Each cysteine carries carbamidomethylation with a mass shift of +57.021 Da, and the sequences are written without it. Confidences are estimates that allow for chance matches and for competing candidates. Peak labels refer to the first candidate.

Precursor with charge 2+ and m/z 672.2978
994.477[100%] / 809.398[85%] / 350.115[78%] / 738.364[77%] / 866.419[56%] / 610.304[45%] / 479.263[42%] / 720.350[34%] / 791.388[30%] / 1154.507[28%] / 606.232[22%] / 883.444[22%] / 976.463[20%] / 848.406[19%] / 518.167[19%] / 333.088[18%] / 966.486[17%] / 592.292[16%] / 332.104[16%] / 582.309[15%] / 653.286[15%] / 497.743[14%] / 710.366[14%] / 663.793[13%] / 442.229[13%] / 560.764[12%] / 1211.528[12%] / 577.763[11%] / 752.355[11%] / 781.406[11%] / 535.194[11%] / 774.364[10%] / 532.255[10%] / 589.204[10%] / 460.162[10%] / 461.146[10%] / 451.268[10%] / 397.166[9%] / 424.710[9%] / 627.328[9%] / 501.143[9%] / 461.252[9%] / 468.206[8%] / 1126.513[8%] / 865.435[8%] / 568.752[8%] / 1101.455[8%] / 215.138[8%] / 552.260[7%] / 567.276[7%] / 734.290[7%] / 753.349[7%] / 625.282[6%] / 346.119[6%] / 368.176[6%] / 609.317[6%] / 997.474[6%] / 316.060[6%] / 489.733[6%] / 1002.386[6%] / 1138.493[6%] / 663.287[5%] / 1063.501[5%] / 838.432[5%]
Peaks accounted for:
- 350.12: y3 +CGN
- 535.19: y5 +GQ
- 606.23: y6 +A
- 734.29: y7 +Q
- 1002.39: y9 +HM
- 1101.46: y10 +V
- 479.26: b4
- 610.30: b5 +M
- 738.36: b6 +Q
- 809.40: b7 +A
- 866.42: b8 +G
- 994.48: b9 +Q
- 497.74: b9 2+
- 1154.51: b10 +C
- 577.76: b10 2+
- 1211.53: b11 +G
- 332.10: y3-H2O
- 333.09: y3-NH3
- 460.16: y4-H2O
- 461.15: y4-NH3
- 518.17: y5-NH3
- 589.20: y6-NH3
- 461.25: b4-H2O
- 592.29: b5-H2O
- 720.35: b6-H2O
- 791.39: b7-H2O
- 848.41: b8-H2O
- 424.71: b8-H2O 2+
- 976.46: b9-H2O
- 568.75: b10-H2O 2+
- 215.14: a2
- 451.27: a4
- 582.31: a5
- 710.37: a6
- 781.41: a7
- 966.49: a9
- 1126.51: a10
- 663.29: prec-H2O 2+
- 663.79: prec-NH3 2+
- 346.12: internal-GQC
- 368.18: internal-VHM
- 397.17: internal-HMQ
- 468.21: internal-HMQA
Candidate sequences: {"EIVHMQAGQCGN": "secure, 99%"}
Calculated monoisotopic mass: 1342.5758 Da; Mass error: +3.9 ppm; Intensity explained: 84%; Backbone bonds with an ion: 10 of 11; Residues whose order the peaks leave open: E1-I2

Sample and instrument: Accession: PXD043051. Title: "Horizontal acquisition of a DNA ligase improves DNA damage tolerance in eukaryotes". Organism: Adineta vaga. The sample: material: whole animal soluble protein extract. enzyme=trypsin. Mass spectrometer used: timsTOF Pro.